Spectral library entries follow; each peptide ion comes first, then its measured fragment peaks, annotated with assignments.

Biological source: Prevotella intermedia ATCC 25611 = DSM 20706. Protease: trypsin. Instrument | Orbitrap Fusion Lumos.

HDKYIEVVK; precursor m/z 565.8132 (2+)
(84.080 14) "imm K-NH3"
(86.096 11) "imm L/I"
(110.071 100) "imm H"
(129.102 79) "y1-H2O"
(130.086 32) "y1-NH3"
(147.112 85) "y1"
(181.108 12)
(187.144 50)
(215.139 23)
(244.129 11) "internal DK"
(246.181 62) "y2"
(253.093 99) "b2"
(261.155 15)
(345.249 20) "y3"
(379.694 13)
(429.229 54)
(443.226 53) "b7(2+)"
(459.274 16)
(472.238 19)
(474.292 18) "y4"
(478.763 23)
(492.760 11) "b8(2+)"
(544.250 15) "b4"
(556.808 22) "precursor-H2O(2+)"
(587.375 12) "y5"
(633.359 13)
(651.308 14)
(657.334 18) "b5"
(703.408 15)
(732.428 12) "y6-H2O"
(750.439 29) "y6"
(786.376 38) "b6"
(814.372 23)
(815.373 24)
(867.434 12) "b7-H2O"
(878.532 61) "y7"
(885.444 75) "b7"
(917.539 29)
(984.514 32) "b8"
(993.559 57) "y8"
Chance of being right: 0.99

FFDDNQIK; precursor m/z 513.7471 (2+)
(84.080 3) "imm K-NH3"
(86.096 26) "imm L/I"
(120.080 100) "imm F"
(129.101 10) "y1-H2O"
(136.075 5)
(147.112 4) "y1"
(157.133 5)
(173.128 8)
(175.119 3)
(178.245 8)
(183.112 9)
(187.144 3)
(199.180 4)
(201.123 9)
(215.139 3)
(249.158 4)
(254.149 30)
(260.196 4) "y2"
(267.148 32) "a2"
(272.160 12)
(293.668 13)
(295.143 3) "b2"
(311.171 4)
(322.178 5)
(329.181 5)
(362.130 4)
(473.162 9) "internal DDNQ"
(482.242 5)
(489.277 4)
(502.298 6) "y4"
(586.330 34)
(617.324 7) "y5"
(620.235 3)
(643.351 68)
(732.351 27) "y6"
(756.434 16)
(800.342 9)
(827.472 12)
(879.418 10) "y7"
(914.503 12)
Chance of being right: 0.99

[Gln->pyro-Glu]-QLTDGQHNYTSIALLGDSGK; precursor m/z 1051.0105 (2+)
(110.071 14) "imm H"
(129.102 17) "y1-H2O"
(130.086 10) "y1-NH3"
(147.113 14) "y1"
(178.247 16)
(186.124 13) "y2-H2O"
(204.134 28) "y2"
(288.203 15)
(291.166 77) "y3"
(406.192 21) "y4"
(463.215 100) "y5"
(576.299 62) "y6"
(689.383 42) "y7"
(735.340 14) "a7"
(738.378 23) "y14(2+)"
(760.420 48) "y8"
(763.336 28) "b7"
(873.501 12) "y9"
(877.379 38) "b8"
(960.533 16) "y10"
(1012.443 13) "a9"
(1012.542 12)
(1013.547 14)
(1040.443 29) "b9"
(1042.019 11)
(1042.503 23) "precursor-NH3(2+)"
(1061.580 26) "y11"
(1123.478 16) "b10-H2O"
(1141.492 15) "b10"
(1210.510 31) "b11-H2O"
(1224.644 26) "y12"
(1228.519 27) "b11"
(1323.600 27) "b12-H2O"
(1338.682 29) "y13"
(1341.603 24) "b12"
(1395.624 10) "b13-NH3"
(1397.623 11)
(1412.644 42) "b13"
(1475.738 17) "y14"
(1525.726 27) "b14"
Chance of being right: 0.99